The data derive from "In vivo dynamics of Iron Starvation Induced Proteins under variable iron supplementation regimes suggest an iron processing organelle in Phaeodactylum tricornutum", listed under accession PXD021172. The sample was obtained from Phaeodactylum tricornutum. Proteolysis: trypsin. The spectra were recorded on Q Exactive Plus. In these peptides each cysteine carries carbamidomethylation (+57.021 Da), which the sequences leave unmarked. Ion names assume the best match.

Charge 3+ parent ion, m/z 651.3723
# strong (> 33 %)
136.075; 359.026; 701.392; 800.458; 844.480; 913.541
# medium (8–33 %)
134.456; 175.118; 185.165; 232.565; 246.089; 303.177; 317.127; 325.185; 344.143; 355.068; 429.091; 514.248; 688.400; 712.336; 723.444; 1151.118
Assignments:
175.118	y1+
303.177	y3+
701.392	y7+
800.458	y8+
913.541	y9+
246.089	b2+
317.127	b3+
712.336	b7+
325.185	internal-PNL
Proposed sequence: MNAIAPNLTILVGELVGAR - 0.90
Calculated mass: 1951.0925 Da
Bond coverage: 8 of 18
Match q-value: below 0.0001
From protein: Nop domain-containing protein (PHATRDRAFT_19552, B7FW92)
Residues: 290-308
Order not shown by the fragments: M1-N2, I4-N7, L8-I10, G13-V16, G17-A18